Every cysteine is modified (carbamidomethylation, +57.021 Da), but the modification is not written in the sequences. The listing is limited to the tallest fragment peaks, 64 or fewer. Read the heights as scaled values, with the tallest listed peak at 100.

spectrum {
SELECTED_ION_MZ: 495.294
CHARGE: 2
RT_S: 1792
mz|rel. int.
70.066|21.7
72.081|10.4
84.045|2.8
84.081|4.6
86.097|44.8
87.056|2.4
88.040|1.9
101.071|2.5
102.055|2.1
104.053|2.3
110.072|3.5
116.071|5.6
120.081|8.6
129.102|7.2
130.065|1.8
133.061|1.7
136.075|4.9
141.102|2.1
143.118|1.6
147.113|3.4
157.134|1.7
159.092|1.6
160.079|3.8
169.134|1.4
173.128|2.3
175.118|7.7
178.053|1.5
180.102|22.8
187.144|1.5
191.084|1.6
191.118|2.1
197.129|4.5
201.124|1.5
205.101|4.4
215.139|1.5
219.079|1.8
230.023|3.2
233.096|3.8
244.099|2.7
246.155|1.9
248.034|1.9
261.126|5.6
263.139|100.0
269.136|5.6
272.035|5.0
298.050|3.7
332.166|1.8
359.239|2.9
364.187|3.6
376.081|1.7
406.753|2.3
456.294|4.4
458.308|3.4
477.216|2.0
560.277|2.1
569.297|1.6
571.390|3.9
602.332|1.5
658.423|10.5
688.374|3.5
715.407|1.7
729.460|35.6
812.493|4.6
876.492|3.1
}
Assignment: IM(ox)ASLVLAR
Certainty: 0.99
Mods: oxidation on M2; Theoretical neutral mass: 988.5739 Da; Intensity explained: 34%; Bonds covered: 8 of 8; Precursor neutral mass: 988.573 Da; Order not fixed by the main ion series: none
Peak labels:
ion	m/z
imm. V	72.08
imm. L/I	86.10
imm. M	104.05
y1+	175.12
b2-CH4SO+	197.13
y2+	246.16
b2+	261.13
b3+	332.17
y3+	359.24
y4+	458.31
y5+	571.39
y6+	658.42
y7+	729.46
y8-CH4SO+	812.49
y8+	876.49

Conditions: The sample was digested using trypsin. The spectra were recorded on Q Exactive Plus.